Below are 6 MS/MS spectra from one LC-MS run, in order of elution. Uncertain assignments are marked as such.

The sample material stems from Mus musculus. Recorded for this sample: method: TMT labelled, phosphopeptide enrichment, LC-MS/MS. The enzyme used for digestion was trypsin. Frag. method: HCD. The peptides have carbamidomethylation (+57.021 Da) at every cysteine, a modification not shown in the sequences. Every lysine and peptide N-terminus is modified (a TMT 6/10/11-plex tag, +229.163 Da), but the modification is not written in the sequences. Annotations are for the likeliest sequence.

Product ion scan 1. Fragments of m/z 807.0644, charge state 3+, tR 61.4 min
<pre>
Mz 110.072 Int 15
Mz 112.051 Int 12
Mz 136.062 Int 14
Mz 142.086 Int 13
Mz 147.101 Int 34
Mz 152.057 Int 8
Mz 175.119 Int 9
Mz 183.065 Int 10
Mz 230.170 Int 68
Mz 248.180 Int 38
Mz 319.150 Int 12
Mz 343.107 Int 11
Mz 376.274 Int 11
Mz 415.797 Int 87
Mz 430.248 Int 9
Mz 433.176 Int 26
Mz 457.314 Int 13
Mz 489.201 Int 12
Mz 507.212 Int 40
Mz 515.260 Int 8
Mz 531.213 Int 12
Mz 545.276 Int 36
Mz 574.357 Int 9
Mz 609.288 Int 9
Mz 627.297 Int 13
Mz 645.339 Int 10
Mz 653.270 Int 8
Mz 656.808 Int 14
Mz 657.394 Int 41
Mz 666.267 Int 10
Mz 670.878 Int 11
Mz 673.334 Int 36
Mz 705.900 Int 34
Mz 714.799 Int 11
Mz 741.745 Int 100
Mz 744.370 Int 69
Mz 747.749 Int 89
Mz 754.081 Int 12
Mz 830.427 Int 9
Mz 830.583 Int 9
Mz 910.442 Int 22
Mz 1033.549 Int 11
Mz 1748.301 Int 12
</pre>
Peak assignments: 230.170 whole tag; 376.274 y1; 415.797 y3 2+; 430.248 b2; 457.314 y4-H3PO4 2+; 545.276 b3; 645.339 a5; 657.394 y8-H3PO4 2+; 673.334 b5; 744.370 b6; 830.583 y3; 910.442 b8-H3PO4
Possible identities: {"AEDGAAPS(+79.97)PSSET(+79.97)PKK": "85%", "AEDGAAPS(+79.97)PS(+79.97)SETPKK": "10%"}
Localization is not certain.

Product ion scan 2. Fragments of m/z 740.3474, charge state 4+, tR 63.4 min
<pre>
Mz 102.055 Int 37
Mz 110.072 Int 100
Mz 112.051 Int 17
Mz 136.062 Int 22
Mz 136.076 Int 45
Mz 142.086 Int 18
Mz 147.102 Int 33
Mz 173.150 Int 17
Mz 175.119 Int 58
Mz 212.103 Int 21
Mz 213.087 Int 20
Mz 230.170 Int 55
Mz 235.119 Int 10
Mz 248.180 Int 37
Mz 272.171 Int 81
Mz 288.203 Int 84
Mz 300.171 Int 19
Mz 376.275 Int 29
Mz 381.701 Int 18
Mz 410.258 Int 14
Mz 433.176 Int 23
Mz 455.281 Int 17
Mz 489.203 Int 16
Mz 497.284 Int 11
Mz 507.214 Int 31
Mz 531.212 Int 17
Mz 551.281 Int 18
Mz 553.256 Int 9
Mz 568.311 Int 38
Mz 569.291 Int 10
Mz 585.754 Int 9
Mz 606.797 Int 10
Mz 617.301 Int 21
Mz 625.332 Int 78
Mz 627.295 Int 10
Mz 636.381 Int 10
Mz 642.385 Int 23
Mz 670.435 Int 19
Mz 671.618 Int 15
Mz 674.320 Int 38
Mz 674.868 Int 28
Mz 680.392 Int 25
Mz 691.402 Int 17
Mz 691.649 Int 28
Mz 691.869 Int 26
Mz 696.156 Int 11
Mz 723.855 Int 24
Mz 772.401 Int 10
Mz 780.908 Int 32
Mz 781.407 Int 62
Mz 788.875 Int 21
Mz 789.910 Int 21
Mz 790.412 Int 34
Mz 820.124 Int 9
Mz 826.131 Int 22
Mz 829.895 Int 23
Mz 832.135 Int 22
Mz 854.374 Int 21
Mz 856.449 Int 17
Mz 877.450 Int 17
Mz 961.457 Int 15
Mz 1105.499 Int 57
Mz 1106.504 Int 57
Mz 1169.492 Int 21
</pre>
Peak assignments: 102.055 immonium E; 110.072 immonium H; 136.076 immonium Y; 175.119 y1; 230.170 whole tag; 272.171 y2; 410.258 b3-H3PO4 2+; 568.311 b6-H3PO4 2+; 617.301 b6 2+; 625.332 b7-H3PO4 2+; 674.320 b7 2+; 674.868 b8-H3PO4 2+; 723.855 b8 2+; 789.910 b10-H3PO4 2+; 790.412 b10-H3PO4 2+ 13C; 829.895 b10-H2O 2+; 1105.499 y10-CH4SO; 1106.504 y10-CH4SO 13C; 1169.492 y10
Possible identities: {"KYS(+79.97)NSDNVETIPNSGHM(+15.99)EEPR": "85%", "KYSNS(+79.97)DNVETIPNSGHM(+15.99)EEPR": "5%"}
Localization is not certain.

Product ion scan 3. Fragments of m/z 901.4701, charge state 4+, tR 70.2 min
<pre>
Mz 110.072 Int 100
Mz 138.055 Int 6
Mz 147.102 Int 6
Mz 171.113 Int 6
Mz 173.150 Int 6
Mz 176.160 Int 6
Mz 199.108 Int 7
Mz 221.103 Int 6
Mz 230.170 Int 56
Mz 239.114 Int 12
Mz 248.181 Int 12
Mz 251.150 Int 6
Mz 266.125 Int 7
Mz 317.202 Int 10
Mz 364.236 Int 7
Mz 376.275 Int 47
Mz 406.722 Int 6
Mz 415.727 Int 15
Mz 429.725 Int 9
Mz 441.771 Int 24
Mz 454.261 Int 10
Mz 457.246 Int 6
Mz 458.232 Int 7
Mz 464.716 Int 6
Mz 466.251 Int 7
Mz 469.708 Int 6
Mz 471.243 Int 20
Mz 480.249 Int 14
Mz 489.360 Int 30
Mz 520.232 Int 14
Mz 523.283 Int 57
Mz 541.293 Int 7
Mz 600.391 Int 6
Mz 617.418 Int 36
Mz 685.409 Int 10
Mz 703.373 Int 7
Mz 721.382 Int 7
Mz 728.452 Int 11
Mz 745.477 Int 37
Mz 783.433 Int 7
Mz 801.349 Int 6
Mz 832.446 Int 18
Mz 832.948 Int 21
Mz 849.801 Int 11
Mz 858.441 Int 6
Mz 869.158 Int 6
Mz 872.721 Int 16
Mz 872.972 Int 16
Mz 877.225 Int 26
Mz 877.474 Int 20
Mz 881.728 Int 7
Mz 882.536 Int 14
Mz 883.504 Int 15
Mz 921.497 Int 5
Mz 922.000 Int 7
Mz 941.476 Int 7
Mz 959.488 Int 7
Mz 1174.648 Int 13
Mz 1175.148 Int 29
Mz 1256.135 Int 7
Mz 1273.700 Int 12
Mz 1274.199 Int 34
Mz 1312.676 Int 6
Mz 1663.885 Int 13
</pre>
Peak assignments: 110.072 immonium H; 171.113 internal-PT-CO; 199.108 internal-PT; 221.103 internal-TH-H2O; 230.170 whole tag; 239.114 internal-TH; 251.150 internal-LH; 266.125 internal-HQ; 317.202 b1; 376.275 y1; 429.725 b6-H3PO4 2+; 441.771 y5 2+; 454.261 b2; 469.708 b6-H2O 2+; 480.249 b7-H3PO4 2+; 489.360 y2; 520.232 b7-H2O 2+; 523.283 b3-H3PO4; 600.391 y3-NH3; 617.418 y3; 685.409 internal-PETK; 721.382 b5-H3PO4; 728.452 y4-NH3; 745.477 y4; 783.433 y16 3+; 801.349 b5-H2O; 832.446 y12 2+; 832.948 y12 2+ 13C; 858.441 b6-H3PO4; 882.536 y5; 883.504 internal-PTPETK; 921.497 b13-H3PO4 2+; 922.000 b13-H3PO4 2+ 13C; 959.488 b7-H3PO4; 1174.648 y16 2+; 1175.148 y16 2+ 13C; 1273.700 y18 2+; 1274.199 y18 2+ 13C; 1663.885 y12
Possible identities: {"SHS(+79.97)PTHTPTPETKPPTEDELHQQIK": "70%", "SHSPT(+79.97)HTPTPETKPPTEDELHQQIK": "25%"}
Localization is not certain.

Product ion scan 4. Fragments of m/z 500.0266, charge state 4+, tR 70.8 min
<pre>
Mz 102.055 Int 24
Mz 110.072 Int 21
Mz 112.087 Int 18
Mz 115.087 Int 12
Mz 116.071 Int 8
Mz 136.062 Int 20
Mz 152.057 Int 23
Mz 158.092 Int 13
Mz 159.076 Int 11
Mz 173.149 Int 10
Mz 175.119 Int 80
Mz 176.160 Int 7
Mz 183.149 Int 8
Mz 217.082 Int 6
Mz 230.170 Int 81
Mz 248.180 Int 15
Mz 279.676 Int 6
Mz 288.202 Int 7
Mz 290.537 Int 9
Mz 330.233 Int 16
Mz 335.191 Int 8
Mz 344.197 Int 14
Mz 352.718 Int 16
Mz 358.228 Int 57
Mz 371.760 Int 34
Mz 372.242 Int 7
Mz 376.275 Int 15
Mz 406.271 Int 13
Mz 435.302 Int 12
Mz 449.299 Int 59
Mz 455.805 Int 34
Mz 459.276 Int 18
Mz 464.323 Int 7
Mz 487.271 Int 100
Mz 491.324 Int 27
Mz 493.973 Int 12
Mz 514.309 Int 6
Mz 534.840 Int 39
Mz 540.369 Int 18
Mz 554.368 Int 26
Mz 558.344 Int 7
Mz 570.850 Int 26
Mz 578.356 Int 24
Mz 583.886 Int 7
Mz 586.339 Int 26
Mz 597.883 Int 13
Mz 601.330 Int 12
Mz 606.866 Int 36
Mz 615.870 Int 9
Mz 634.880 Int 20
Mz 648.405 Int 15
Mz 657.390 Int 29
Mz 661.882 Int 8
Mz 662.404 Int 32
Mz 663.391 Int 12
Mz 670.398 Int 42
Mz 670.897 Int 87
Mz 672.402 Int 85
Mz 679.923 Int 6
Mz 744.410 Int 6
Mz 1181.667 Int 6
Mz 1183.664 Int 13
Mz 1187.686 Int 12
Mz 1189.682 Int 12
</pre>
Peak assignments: 102.055 immonium E; 112.087 immonium R-NH3; 230.170 whole tag; 330.233 a1; 358.228 b1; 371.760 y4 2+; 376.275 y1; 406.271 y5-H3PO4 2+; 455.805 y6-H3PO4 2+; 459.276 a2; 487.271 b2; 491.324 y7-H3PO4 2+; 534.840 y8-H3PO4 2+; 558.344 a3; 578.356 y9-H3PO4 2+; 586.339 b3; 606.866 y10-H3PO4 2+; 657.390 y11-H3PO4 2+; 744.410 b5
Possible identities: {"QEVTGSSAVS(+79.97)PIRK": "99%"}

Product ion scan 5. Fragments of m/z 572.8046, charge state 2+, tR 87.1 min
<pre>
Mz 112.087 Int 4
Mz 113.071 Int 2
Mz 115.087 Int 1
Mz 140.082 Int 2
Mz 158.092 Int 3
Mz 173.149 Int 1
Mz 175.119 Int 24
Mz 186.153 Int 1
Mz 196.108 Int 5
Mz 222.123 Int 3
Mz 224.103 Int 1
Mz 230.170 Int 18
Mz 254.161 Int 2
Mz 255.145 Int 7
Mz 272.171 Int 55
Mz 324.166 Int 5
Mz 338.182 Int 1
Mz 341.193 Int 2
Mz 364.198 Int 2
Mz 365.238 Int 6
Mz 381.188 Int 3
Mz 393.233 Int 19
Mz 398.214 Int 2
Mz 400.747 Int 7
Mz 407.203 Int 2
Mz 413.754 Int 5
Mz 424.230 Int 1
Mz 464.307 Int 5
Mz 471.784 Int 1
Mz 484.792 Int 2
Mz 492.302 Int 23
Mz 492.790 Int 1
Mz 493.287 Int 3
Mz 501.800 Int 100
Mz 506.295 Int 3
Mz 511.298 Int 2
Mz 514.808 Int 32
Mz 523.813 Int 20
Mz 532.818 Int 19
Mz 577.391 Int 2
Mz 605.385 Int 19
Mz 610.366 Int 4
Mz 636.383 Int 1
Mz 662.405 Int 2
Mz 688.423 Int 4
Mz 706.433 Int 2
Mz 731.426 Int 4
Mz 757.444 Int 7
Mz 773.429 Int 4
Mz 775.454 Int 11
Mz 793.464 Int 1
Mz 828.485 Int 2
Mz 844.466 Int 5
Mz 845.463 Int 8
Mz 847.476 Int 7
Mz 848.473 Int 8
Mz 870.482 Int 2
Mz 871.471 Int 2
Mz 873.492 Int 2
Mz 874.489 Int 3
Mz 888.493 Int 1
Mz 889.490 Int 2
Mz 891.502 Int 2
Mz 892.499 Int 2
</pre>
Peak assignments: 112.087 immonium R-NH3; 158.092 y1-NH3; 175.119 y1; 230.170 whole tag; 254.161 y2-H2O; 255.145 y2-NH3; 272.171 y2; 341.193 y3-H3PO4; 365.238 a1; 393.233 b1; 464.307 a2; 492.302 b2; 523.813 parent-H3PO4 2+; 577.391 a3; 605.385 b3; 688.423 b4-H2O; 706.433 b4; 775.454 b5-H3PO4
Possible identities: {"YVLTS(+79.97)PR": "99%"}

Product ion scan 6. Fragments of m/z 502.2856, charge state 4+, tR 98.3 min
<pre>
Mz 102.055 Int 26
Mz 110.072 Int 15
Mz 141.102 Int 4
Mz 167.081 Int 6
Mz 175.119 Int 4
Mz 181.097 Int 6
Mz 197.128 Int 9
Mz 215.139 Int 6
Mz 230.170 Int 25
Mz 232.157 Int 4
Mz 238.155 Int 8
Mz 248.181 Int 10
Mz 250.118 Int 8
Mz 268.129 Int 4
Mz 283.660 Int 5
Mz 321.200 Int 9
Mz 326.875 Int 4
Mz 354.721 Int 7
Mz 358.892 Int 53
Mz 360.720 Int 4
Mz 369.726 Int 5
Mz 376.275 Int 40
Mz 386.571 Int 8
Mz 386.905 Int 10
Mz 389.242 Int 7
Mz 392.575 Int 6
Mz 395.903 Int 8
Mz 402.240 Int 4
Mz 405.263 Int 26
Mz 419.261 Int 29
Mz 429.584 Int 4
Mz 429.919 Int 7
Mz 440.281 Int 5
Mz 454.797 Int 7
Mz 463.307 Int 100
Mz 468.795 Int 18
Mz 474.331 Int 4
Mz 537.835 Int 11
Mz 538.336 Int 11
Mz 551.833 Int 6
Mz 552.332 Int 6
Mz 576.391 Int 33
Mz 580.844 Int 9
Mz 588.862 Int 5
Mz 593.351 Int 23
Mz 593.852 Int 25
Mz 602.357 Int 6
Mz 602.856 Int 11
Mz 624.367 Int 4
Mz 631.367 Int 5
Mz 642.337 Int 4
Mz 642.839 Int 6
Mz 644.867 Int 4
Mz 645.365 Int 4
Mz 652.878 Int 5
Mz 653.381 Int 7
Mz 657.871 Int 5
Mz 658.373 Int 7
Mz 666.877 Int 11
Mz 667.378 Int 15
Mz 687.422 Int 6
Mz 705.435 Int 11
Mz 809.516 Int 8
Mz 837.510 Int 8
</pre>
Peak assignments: 102.055 immonium E; 197.128 internal-PV; 230.170 whole tag; 232.157 y2 2+; 321.200 b4 2+; 360.720 b5-H2O 2+; 369.726 b5 2+; 376.275 y1; 419.261 b6 2+; 440.281 b2-NH3; 463.307 y2; 468.795 b7 2+; 551.833 b9-H3PO4 2+; 552.332 b9-H3PO4 2+ 13C; 576.391 y3; 602.357 b10-H3PO4 2+; 624.367 b4-NH3; 642.337 b10-H2O 2+; 666.877 b11-H3PO4 2+; 667.378 b11-H3PO4 2+ 13C; 687.422 y4-H2O; 705.435 y4; 809.516 a6; 837.510 b6
Possible identities: {"RAPSPVVS(+79.97)PTELSK": "95%"}